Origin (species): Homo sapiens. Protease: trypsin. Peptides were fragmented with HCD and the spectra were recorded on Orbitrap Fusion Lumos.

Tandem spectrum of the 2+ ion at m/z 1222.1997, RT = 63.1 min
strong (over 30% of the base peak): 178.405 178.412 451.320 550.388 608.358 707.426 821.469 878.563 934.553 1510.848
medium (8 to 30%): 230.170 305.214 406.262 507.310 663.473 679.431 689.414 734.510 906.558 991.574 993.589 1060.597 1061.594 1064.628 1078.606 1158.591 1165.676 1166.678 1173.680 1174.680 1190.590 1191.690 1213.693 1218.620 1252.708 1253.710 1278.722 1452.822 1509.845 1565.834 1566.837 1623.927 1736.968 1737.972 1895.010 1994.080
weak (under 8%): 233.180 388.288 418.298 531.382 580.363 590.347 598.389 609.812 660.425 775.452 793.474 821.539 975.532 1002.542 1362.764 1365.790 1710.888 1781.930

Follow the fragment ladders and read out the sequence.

Precursor (2+) at m/z 1222.1997: neutral mass 2442.385 Da.

y ladder as read from the C-terminus, with water plus a proton (19.018) as the base:
y1 451.320: +432.302 = K(+304.21)
y2 550.388: +99.068 = V
y3 663.473: +113.085 = L/I
y4 734.510: +71.037 = A
y5 821.539: +87.029 = S
y6 878.563: +57.024 = G
y7 993.589: +115.026 = D
y8 1064.628: +71.039 = A
y9 1165.676: +101.048 = T
y10 1252.708: +87.032 = S
y11 1365.790: +113.082 = L/I
y12 1452.822: +87.032 = S
y13 1509.845: +57.023 = G
y15 1736.968: +227.123 = maybe A + R, or L/I + N, or Q + V; order not shown
Interval from the last y ion to the full peptide (MH+): 706.42 = an unread stretch

b fragments, read from the N-terminus, starting with one proton (1.007):
b1 406.262: +405.255 = T with the terminal +304.21
b2 507.310: +101.048 = T
b3 608.358: +101.048 = T
b4 707.426: +99.068 = V
b5 821.469: +114.043 = N
b6 934.553: +113.084 = L/I
b7 991.574: +57.021 = G
b8 1078.606: +87.032 = S
b9 1191.690: +113.084 = L/I
b10 1278.722: +87.032 = S
b ion 1565.834: +287.112 = maybe T + W; order not shown

The match is the peptide [+304.2071]-TTTVNIGSISTADGSALVK[+304.2071]. Its calculated mass is 2442.383 Da. The mass differences alone cannot distinguish L from I.

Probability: 99%
Labelled peaks: tag ion = 305.214; b1 = 406.262; y1 = 451.320; b2 = 507.310; y2 = 550.388; a3 = 580.363; b3-H2O = 590.347; b3 = 608.358; y3 = 663.473; a4 = 679.431; b4-H2O = 689.414; b4 = 707.426; y4 = 734.510; a5 = 793.474; b5 = 821.469; y5 = 821.539; y6 = 878.563; a6 = 906.558; b6 = 934.553; b7 = 991.574; y7 = 993.589; b8-H2O = 1060.597; b8-H2O M+1 = 1061.594; y8 = 1064.628; b8 = 1078.606; y9 = 1165.676; y9 M+1 = 1166.678; b9-H2O = 1173.680; b9-H2O M+1 = 1174.680; b9 = 1191.690; p-NH3++ = 1213.693; y10 = 1252.708; y10 M+1 = 1253.710; b10 = 1278.722; y11 = 1365.790; y12 = 1452.822; y13 = 1509.845; y13 M+1 = 1510.848; b13 = 1565.834; b13 M+1 = 1566.837; y15 = 1736.968; y15 M+1 = 1737.972